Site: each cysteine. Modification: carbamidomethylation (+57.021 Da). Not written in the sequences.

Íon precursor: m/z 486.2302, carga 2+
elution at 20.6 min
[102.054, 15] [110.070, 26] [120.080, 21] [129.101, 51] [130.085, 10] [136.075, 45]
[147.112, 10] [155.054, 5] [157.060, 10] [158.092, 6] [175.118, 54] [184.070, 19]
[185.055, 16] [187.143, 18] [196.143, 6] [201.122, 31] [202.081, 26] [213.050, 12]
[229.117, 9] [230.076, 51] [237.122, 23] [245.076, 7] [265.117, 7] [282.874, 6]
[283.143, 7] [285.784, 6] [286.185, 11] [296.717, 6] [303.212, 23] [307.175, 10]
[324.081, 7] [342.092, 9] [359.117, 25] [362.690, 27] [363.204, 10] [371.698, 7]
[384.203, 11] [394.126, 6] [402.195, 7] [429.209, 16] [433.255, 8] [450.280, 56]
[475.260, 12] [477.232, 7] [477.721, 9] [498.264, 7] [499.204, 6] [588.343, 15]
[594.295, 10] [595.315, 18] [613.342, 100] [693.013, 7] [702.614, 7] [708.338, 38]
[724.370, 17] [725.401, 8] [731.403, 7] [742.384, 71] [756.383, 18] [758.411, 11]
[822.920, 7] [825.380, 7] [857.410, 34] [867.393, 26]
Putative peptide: NDEYFKR, 99%
PTMs: none; Monoisotopic mass: 970.4508 Da; Share of listed intensity explained: 56%; Bond coverage: 6 of 6; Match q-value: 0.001; Protein: starch synthase (Fjoh_0824, A5FLQ9); Location: 96-102; Species: Flavobacterium johnsoniae; Measured neutral mass: 970.446 Da; Residues whose order the peaks leave open: none
Interpreted peaks:
102.054 immonium E
120.080 immonium F
136.075 immonium Y
158.092 y1-NH3
175.118 y1
202.081 a2
213.050 b2-NH3
230.076 b2
245.076 internal-DE
286.185 y2-NH3
303.212 y2
307.175 y4++
342.092 b3-NH3
359.117 b3
362.690 y5-H2O++
371.698 y5++
429.209 y6++
433.255 y3-NH3
450.280 y3
477.721 precursor-NH3++
613.342 y4
724.370 y5-H2O
742.384 y5
857.410 y6

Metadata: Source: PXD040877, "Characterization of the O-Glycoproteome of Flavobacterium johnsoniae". The sample derives from Flavobacterium johnsoniae UW101. Conditions of this sample: strain: UW101; material: soluble fraction; extract: SDS-PAGE gel bands, trypsin digest. The protein sample was treated with trypsin for digestion. Spectrometer: Orbitrap Fusion Lumos.